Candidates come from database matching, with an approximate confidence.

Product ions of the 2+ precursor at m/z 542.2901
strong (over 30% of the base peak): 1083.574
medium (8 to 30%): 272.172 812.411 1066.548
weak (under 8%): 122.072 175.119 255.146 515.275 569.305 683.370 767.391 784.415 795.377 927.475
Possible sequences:
1) RNLMPAEPR (near certain, 99%)
PTMs: none
Formula: C45H78N16O13S
Explained intensity: 93%
Backbone bonds with an ion: 5 of 8
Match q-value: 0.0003
Protein match: polo kinase (LOC113492842, A0A7E5VDH5)
Neutral mass: 1082.566 Da
Order not shown by the fragments: N2-M4, P5-A6
Fragment assignments: 175.119 (y1); 255.146 (y2-NH3); 272.172 (y2); 515.275 (b4); 569.305 (y5); 683.370 (b6); 784.415 (a7); 795.377 (b7-NH3); 812.411 (b7); 927.475 (y8); 1083.574 (precursor)

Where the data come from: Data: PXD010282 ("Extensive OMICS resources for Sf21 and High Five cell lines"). Species in the dataset: Spodoptera frugiperda and Trichoplusia ni. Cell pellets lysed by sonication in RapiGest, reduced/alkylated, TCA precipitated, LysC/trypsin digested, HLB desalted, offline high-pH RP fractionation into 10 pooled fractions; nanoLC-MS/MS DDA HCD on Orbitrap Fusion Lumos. Sample details: strain: High Five; material: cells; extract: tryptic peptides, high pH reversed-phase prefractionated; method: MaxQuant Andromeda peak list, HCD FTMS. Proteins were subjected to digestion with trypsin. The peak lists were processed by MaxQuant, which moves fragments of known charge to their 1+ m/z.